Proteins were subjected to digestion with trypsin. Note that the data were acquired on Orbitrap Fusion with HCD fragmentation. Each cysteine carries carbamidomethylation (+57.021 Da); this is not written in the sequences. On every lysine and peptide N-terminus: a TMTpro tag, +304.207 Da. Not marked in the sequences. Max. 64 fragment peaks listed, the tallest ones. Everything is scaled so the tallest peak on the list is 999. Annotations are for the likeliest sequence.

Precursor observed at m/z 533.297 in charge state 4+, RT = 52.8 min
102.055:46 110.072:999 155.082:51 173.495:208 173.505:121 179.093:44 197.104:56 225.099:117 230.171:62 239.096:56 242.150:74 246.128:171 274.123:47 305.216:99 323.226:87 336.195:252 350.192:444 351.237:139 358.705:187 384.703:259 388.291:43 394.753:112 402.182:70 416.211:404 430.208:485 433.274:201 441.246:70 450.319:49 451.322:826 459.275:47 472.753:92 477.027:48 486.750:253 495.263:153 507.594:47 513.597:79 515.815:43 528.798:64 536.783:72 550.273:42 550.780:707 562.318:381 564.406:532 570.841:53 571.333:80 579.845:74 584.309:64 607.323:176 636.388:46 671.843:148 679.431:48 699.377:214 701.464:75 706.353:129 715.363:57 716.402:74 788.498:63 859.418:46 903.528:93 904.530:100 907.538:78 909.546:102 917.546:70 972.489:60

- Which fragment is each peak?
  451.322 y1 | 564.406 y2 | 701.464 y3 | 351.237 y3 2+ | 788.498 y4 | 394.753 y4 2+ | 917.546 y5 | 459.275 y5 2+ | 515.815 y6 2+ | 579.845 y7 2+ | 636.388 y8 2+ | 716.402 y9 2+ | 358.705 y9 4+ | 433.274 b1 | 562.318 b2 | 699.377 b3 | 350.192 b3 2+ | 430.208 b4 2+ | 972.489 b5 | 486.750 b5 2+ | 550.780 b6 2+ | 607.323 b7 2+ | 671.843 b8 2+ | 715.363 b9 2+ | 570.841 y7-H2O 2+ | 571.333 y7-NH3 2+ | 706.353 b9-H2O 2+ | 528.798 precursor-H2O 4+ | 197.104 int SH-CO | 225.099 int SH | 242.150 int IQ | 246.128 int CI-CO | 274.123 int CI | 402.182 int CIQ | 102.055 E immonium | 110.072 H immonium | 305.216 tag ion

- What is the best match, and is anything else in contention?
  QEHCIQLESHLK (near certain)